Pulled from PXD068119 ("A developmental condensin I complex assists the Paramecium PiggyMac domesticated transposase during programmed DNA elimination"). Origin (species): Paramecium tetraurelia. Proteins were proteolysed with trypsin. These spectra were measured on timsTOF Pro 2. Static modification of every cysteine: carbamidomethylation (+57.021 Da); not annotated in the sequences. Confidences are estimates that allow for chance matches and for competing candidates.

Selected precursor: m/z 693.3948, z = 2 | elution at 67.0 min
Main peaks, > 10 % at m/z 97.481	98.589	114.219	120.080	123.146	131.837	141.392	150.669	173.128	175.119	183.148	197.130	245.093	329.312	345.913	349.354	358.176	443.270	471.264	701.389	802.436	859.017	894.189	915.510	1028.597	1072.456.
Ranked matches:
#1 LPM(+15.99)ILTGAGVLER	0.90
PTMs: oxidation on M3; Molecular formula: C61H108N16O18S; Calculated mass: 1384.7748 Da; Mass error: +0.2 ppm; Explained intensity: 61%; Bond coverage: 5 of 12; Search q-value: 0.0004; Measured neutral mass: 1384.775 Da; Order not shown by the fragments: L1-M3, G7-E12
Fragment ions: y1 (175.119) | a2 (183.148) | internal PM(+15.99) (245.093) | b3 (358.176) | b4 (471.264) | y7 (701.389) | y8 (802.436) | y9 (915.510) | y10 (1028.597)